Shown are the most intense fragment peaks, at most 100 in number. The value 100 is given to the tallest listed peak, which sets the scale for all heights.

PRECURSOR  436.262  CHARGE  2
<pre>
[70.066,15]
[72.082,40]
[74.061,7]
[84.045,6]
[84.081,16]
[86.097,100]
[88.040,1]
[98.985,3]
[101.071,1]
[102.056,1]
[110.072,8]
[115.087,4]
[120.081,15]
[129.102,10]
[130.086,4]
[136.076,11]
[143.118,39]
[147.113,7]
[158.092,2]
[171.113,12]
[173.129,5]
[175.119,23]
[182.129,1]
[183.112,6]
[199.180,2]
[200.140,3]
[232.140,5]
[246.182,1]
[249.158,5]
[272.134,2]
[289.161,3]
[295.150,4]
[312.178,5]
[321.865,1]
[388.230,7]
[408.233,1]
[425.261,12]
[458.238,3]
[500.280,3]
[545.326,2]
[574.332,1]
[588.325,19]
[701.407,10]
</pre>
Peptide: GLLYLHR, probability 70%; GILYLHR, probability 25%
I/L variants: identical fragment masses.
Precursor neutral mass: 870.509 Da
Peak assignments (first sequence):
m/z 86.097: Imm-L/I
m/z 110.072: Imm-H
m/z 136.076: Imm-Y
m/z 143.118: a2
m/z 158.092: y1-NH3
m/z 171.113: b2
m/z 175.119: y1
m/z 295.150: y2-NH3
m/z 312.178: y2
m/z 408.233: y3-NH3
m/z 425.261: y3
m/z 588.325: y4
m/z 701.407: y5

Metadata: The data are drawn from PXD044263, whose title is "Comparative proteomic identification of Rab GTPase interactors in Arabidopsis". The sample under study is from Arabidopsis thaliana. Conditions of this sample: strain: Col-0; material: roots; treatment: naphthyl acetic acid; dose: 5 µM; time: 3 days after treatment (17 days growth); medium: 0.3x Murashige and Skoog, 1% sucrose, liquid; extract: anti-GFP co-immunoprecipitation of crosslinked microsomes. The enzyme used for digestion was trypsin. Spectrometer: Q Exactive.